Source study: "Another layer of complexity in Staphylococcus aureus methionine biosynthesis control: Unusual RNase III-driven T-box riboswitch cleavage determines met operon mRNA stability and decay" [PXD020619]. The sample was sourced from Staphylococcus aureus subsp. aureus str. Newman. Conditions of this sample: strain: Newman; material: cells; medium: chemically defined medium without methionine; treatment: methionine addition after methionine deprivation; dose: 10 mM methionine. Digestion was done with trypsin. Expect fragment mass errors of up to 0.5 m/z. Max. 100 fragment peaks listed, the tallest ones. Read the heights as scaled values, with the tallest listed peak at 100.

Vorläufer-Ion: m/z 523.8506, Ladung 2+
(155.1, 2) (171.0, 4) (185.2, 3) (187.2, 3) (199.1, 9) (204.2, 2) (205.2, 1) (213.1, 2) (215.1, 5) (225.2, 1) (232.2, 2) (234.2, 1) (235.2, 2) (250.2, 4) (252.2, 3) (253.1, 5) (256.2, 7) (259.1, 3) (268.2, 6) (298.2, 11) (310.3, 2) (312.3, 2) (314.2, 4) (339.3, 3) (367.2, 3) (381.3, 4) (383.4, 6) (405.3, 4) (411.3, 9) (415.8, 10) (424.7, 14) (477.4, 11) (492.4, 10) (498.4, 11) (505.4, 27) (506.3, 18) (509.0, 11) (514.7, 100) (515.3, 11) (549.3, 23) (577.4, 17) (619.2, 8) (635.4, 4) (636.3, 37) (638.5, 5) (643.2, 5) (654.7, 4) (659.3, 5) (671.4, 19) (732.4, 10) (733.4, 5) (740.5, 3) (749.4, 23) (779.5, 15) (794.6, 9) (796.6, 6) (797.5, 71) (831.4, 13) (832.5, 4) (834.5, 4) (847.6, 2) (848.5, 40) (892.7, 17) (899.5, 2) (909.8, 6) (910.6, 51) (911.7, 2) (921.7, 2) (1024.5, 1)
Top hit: K[Label:13C(6)15N(2)]IGYPVIIK[Label:13C(6)15N(2)] (almost certain)
Modified residues: a heavy SILAC label on K1 and a heavy SILAC label on K9 | Chemical formula: C39[13C]12H87N7[15N]4O11 | Intensity explained: 43% | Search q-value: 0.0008 | Neutral mass: 1045.687 Da | Stretches of unproven order: P5-V6
Annotated peaks: 155.1 = y1, 268.2 = y2, 381.3 = y3, 577.4 = y5, 740.5 = y6, 797.5 = y7, 910.6 = y8, 779.5 = b7, 892.7 = b8, 232.2 = b2-H2O, 549.3 = b5-H2O, 638.5 = a6, 514.7 = precursor-H2O²⁺, 911.7 = y8 iso1